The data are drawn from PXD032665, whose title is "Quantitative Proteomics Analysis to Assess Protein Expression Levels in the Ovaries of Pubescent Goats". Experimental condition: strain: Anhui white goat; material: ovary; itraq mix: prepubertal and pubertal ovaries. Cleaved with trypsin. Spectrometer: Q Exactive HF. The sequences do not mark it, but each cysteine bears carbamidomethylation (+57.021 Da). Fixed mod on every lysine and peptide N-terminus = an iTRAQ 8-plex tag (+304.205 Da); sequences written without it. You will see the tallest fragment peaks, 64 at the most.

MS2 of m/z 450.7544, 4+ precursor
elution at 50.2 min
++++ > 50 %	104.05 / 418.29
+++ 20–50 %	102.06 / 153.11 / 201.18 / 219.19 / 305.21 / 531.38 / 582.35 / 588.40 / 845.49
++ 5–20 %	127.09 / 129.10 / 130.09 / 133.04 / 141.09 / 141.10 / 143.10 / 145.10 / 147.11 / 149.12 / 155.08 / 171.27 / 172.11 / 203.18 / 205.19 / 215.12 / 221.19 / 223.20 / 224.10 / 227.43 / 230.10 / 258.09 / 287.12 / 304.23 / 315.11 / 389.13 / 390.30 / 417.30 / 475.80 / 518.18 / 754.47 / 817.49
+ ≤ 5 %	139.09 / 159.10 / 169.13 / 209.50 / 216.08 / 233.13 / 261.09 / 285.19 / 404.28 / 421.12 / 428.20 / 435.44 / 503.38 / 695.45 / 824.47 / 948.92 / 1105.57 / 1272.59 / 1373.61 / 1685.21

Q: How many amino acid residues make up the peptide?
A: Residue count: 10.

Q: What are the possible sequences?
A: LLGPCMEIMK
Conf.: 0.99

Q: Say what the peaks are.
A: 102.06 imm. E, 104.05 imm. M, 127.09 int GP-CO, 133.04 imm. C(cam), 155.08 int GP, 230.10 int PC-CO, 258.09 int PC, 261.09 int ME, 305.21 intact tag, 389.13 int PCM, 390.30 a1, 418.29 b1, 503.38 a2, 531.38 b2, 582.35 y2, 588.40 b3, 695.45 y3, 817.49 a5, 824.47 y4, 845.49 b5, 1105.57 b7

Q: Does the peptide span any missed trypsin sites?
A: No.

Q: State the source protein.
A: Cyclic nucleotide-binding domain-containing protein (A0A8C2QUH0), residues 383 to 392 (other genes whose proteins hold it: 5).

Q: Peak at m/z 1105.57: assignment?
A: Peak at m/z 1105.57, assigned b7: the first 7 residues (LLGPCME), charge 1+.